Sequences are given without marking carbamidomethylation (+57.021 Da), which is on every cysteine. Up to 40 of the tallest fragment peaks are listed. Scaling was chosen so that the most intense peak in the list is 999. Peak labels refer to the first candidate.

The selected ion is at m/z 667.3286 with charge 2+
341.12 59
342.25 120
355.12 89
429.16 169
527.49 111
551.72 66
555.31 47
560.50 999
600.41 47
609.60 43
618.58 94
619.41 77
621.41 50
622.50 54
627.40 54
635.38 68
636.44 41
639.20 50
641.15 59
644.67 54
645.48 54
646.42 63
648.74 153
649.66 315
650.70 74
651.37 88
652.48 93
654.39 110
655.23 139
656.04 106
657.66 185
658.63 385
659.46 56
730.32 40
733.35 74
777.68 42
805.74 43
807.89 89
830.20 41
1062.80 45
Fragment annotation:
y5: 527.49
y6 2+ +R: 342.25
y10 2+: 560.50
b6: 651.37
parent-H2O 2+: 658.63
Possible peptides:
  VDYASDRPSAPR (confidence 0.90)
Mods: none | Theoretical neutral mass: 1332.6422 Da | Mass error: +0.3 ppm | Explained intensity: 37% | Backbone bonds with an ion: 3 of 11 | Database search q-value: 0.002 | Residues the ladder does not order: V1-D2, Y3-D6, P8-R12

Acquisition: Source organism: Selaginella moellendorffii. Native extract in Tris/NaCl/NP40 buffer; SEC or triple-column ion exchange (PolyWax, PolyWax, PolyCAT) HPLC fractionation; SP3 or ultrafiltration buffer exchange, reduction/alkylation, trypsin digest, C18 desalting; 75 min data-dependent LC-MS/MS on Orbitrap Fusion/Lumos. Sample details: run type: fraction series; material: green tissue; extract: native protein extract, size exclusion chromatography; fraction: SEC fraction 30. Protein digestion was performed with trypsin. Data acquired on Orbitrap Fusion Lumos. Expect fragment mass errors of up to 0.5 m/z.